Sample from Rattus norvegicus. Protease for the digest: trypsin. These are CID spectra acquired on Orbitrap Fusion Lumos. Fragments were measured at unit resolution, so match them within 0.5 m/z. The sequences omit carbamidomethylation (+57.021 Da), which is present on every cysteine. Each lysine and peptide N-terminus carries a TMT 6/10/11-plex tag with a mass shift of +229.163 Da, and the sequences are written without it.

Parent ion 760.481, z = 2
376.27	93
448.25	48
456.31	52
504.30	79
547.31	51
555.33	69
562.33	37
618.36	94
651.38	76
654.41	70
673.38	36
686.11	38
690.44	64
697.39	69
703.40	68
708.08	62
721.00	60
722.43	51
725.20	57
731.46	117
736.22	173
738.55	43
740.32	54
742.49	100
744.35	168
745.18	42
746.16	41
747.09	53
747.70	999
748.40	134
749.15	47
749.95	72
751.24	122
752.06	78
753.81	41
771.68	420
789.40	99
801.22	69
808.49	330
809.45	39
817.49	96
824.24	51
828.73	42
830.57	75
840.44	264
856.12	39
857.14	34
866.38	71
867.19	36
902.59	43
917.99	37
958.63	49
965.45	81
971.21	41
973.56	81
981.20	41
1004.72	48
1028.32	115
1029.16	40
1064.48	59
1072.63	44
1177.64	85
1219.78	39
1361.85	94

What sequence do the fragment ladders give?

With a charge of 2+, the precursor at m/z 760.481 amounts to 1518.947 Da as a neutral molecule.

y fragments, read from the C-terminus, starting with one water and one proton (19.018):
y1 376.27: +357.25 = K(+229.16)
y ion 562.33: +186.06 = a mass that would fit W, or A + D, or E + G, or S + V
y ion 690.44: +128.11 = Q
y ion 789.40: +98.96 = V
y ion 902.59: +113.19 = L/I
y ion 973.56: +70.97 = A
y ion 1072.63: +99.07 = V
y ion 1219.78: +147.15 = F
Final y -> MH+: 300.17 = A with the terminal +229.16

b series read N-terminus first; origin at a proton (1.007):
b2 448.25: +447.24 = a mass that would fit A + F, or A + M(+15.99), or M + S, after taking off the terminal +229.16
b3 547.31: +99.06 = V
b4 618.36: +71.05 = A
b5 731.46: +113.10 = L/I
b6 830.57: +99.11 = V
b7 958.63: +128.06 = Q
From the end of the b ladder to the whole peptide (MH+, less water): 543.31 = a mass that would fit K(+229.16) + W

Together the steps give AFVALVQ[186.06]K, with each open stretch written as its mass. Leu and Ile weigh the same, so both are written L.

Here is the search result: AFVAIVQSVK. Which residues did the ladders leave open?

SV accounts for the 186.06 gap (calc. 186.100).
Whole peptide: calculated 1518.954 Da, measured 1518.947.

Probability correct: 99%
Identified fragments: 376.27 = y1 | 562.33 = y3 | 690.44 = y4 | 789.40 = y5 | 902.59 = y6 | 973.56 = y7 | 1072.63 = y8 | 1219.78 = y9 | 448.25 = b2 | 547.31 = b3 | 618.36 = b4 | 731.46 = b5 | 830.57 = b6 | 958.63 = b7 | 673.38 = y4-17 | 751.24 = parent-18^2+